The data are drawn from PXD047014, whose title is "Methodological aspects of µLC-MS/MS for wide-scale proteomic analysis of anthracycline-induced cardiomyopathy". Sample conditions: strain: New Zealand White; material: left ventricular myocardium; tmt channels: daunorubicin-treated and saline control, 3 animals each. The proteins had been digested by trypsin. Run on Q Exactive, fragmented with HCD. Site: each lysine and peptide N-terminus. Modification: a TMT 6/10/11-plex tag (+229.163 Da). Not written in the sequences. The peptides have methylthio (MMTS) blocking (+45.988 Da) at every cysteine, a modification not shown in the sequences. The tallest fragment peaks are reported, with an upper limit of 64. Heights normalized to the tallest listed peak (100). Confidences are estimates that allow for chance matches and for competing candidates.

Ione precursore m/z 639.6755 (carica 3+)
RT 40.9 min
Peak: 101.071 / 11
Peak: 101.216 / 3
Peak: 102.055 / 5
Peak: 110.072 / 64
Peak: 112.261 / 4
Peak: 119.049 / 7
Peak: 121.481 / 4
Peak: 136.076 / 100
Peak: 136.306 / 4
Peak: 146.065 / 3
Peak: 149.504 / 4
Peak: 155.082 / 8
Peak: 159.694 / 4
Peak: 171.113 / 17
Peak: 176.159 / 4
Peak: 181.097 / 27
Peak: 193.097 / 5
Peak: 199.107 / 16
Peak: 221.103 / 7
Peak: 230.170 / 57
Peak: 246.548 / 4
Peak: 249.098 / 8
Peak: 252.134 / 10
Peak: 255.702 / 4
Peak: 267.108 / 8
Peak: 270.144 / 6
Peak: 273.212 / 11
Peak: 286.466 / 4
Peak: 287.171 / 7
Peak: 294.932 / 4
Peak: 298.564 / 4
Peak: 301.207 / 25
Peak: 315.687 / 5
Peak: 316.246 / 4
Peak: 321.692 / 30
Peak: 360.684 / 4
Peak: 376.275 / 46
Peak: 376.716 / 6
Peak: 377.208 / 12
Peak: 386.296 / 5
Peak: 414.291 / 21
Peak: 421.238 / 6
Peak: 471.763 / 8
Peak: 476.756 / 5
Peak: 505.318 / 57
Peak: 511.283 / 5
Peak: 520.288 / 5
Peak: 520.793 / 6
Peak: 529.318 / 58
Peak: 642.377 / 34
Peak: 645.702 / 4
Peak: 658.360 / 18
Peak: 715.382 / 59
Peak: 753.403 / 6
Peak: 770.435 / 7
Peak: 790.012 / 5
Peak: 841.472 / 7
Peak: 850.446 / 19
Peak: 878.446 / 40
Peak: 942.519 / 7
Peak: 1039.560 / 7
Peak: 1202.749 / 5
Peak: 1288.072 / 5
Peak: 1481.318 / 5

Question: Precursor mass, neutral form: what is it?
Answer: The calculation (m/z − 1.00728) × 3 returns 1916.005 Da.

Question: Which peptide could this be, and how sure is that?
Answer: {"ALN(+0.98)EGYPTAQHEK": 0.99}

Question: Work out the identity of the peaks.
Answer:
376.28  y1
505.32  y2
642.38  y3
321.69  y3++
770.44  y4
841.47  y5
421.24  y5++
942.52  y6
471.76  y6++
520.29  y7++
301.21  b1
414.29  b2
529.32  b3
658.36  b4
715.38  b5
878.45  b6
753.40  y4-NH3
376.72  y4-H2O++
377.21  y4-NH3++
511.28  y7-H2O++
273.21  a1
386.30  a2
850.45  a6
171.11  internal PT-CO
181.10  internal PT-H2O
199.11  internal PT
249.10  internal HE-H2O
252.13  internal PTA-H2O
267.11  internal HE
270.14  internal PTA
101.07  imm Q
102.06  imm E
110.07  imm H
136.08  imm Y
230.17  tag ion
520.79  y7++ iso1

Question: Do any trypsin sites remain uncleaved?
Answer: No.

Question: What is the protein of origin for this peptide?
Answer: Very long-chain specific acyl-CoA dehydrogenase, mitochondrial (ACADVL, G1SS41), residues 587 to 599.

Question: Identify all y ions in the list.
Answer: y1, y2, y3, y4, y5, y6 and y7.